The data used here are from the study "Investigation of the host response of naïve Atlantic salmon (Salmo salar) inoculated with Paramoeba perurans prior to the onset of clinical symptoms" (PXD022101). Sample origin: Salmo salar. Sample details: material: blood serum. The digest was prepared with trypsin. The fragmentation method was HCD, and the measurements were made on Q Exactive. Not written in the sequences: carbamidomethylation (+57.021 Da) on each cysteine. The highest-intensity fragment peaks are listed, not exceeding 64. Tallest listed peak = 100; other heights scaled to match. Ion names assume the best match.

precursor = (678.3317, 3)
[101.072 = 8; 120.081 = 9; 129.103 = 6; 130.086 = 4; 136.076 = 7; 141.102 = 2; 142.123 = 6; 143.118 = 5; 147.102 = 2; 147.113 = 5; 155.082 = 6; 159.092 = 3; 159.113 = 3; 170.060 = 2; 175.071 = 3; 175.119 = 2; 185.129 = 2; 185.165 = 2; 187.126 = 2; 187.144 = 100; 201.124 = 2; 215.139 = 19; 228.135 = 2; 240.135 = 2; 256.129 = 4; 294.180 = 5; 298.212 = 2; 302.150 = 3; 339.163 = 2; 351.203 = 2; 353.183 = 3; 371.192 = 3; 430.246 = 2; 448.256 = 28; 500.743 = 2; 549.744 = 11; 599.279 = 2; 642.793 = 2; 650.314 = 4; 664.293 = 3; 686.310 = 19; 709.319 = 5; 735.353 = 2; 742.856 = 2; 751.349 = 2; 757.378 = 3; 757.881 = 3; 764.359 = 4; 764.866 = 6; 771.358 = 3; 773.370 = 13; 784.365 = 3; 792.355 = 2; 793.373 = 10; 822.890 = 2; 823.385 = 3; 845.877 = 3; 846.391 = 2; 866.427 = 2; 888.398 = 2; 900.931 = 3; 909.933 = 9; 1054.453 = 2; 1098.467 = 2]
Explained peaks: 147.113: y1 +K, 294.180: y2 +F, 351.203: y3 +G, 448.256: y4 +P, 773.370: y15(2+), 909.933: y18(2+) +SSV, 215.139: b2 +TI, 129.103: y1-H2O, 130.086: y1-NH3, 430.246: y4-H2O, 764.359: y15-H2O(2+), 900.931: y18-H2O(2+), 371.192: b4-H2O, 187.144: a2, 155.082: int(PG), 175.071: int(SS), 185.129: int(LA), 201.124: int(IS), 302.150: int(PGF), 120.081: imm F, 764.866: y15-H2O(2+) iso1
Best match: TISSVPAGSSLTLAFDPGFK + a calcium ion in place of two protons (+37.947 Da) (site open)
Assignment confidence: 0.40
Precursor neutral mass: 2031.973 Da